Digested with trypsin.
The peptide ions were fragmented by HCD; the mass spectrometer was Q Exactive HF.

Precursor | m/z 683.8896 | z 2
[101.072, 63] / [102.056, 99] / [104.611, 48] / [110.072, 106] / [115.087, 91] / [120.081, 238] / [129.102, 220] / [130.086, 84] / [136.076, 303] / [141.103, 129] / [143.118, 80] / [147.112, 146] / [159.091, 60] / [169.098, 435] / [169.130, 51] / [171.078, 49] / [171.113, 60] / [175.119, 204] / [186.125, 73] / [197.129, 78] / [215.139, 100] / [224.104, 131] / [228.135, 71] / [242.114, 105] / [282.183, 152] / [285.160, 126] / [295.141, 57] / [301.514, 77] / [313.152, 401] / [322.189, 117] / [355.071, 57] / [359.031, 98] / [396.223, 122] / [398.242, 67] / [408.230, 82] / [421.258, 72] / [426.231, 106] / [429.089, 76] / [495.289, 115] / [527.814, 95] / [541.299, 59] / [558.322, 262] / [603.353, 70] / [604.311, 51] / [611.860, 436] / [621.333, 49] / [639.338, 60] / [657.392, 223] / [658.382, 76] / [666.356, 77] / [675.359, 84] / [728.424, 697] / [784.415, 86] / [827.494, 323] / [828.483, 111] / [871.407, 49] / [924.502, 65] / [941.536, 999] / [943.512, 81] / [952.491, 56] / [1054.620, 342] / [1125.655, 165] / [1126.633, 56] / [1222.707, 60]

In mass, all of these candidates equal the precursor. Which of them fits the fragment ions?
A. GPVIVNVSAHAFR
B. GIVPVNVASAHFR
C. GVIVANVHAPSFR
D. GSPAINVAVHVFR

D. b and y ions matched to peaks: 2 for A, 3 for B, 2 for C and 16 for D.

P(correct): 0.99
Peak identities: {"imm(H)": 110.072, "imm(F)": 120.081, "int. PA-CO": 141.103, "int. VA-CO": 143.118, "int. PA": 169.098, "int. VA": 171.113, "y1": 175.119, "b3-H2O": 224.104, "int. IN": 228.135, "b3": 242.114, "int. PAI": 282.183, "a4": 285.160, "b4-H2O": 295.141, "b4": 313.152, "y2": 322.189, "int. PAIN": 396.223, "a5": 398.242, "b5-H2O": 408.230, "y3": 421.258, "b5": 426.231, "y9^2+": 527.814, "y4": 558.322, "y11-NH3^2+": 603.353, "y11^2+": 611.860, "b7-H2O": 621.333, "y5": 657.392, "y6": 728.424, "y7": 827.494, "y8-NH3": 924.502, "y8": 941.536, "y9": 1054.620, "y10": 1125.655, "y11": 1222.707}